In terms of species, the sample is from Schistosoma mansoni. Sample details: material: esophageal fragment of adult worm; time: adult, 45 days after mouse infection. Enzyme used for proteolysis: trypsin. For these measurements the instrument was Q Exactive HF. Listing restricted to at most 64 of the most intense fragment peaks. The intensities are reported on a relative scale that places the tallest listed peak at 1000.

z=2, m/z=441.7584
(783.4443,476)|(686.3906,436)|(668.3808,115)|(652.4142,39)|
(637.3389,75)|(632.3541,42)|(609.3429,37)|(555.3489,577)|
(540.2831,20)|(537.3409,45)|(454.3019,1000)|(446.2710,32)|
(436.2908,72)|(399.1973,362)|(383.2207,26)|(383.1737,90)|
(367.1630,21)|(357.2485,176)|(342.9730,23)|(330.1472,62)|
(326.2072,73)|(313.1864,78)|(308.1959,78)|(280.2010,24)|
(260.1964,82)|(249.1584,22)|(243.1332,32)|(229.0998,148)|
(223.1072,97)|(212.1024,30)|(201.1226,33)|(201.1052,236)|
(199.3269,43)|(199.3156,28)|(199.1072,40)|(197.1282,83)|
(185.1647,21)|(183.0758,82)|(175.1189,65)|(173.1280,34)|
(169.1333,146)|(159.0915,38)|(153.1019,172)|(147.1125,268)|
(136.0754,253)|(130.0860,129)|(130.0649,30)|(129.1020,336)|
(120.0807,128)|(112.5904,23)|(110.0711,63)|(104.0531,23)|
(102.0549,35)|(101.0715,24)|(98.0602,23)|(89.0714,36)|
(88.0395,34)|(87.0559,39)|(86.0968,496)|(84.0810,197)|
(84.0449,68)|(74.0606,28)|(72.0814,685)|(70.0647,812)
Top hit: VPMTPPLK (0.99)
Calculated monoisotopic mass: 881.5045 Da
Precursor error: -2.5 ppm
Cleavages seen: 7 of 7
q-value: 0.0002
Order not shown by the fragments: none
Ions assigned: 147.1125 = y1 | 260.1964 = y2 | 357.2485 = y3 | 454.3019 = y4 | 555.3489 = y5 | 686.3906 = y6 | 783.4443 = y7 | 197.1282 = b2 | 129.1020 = y1-H2O | 130.0860 = y1-NH3 | 436.2908 = y4-H2O | 537.3409 = y5-H2O | 668.3808 = y6-H2O | 383.2207 = y7-H2O++ | 169.1333 = a2 | 199.1072 = int(TP) | 201.1052 = int(PM-CO) | 229.0998 = int(PM) | 308.1959 = int(PPL) | 330.1472 = int(PMT) | 637.3389 = int(PMTPPL) | 70.0647 = imm(P) | 72.0814 = imm(V) | 74.0606 = imm(T) | 84.0810 = imm(K-NH3) | 86.0968 = imm(L/I) | 104.0531 = imm(M)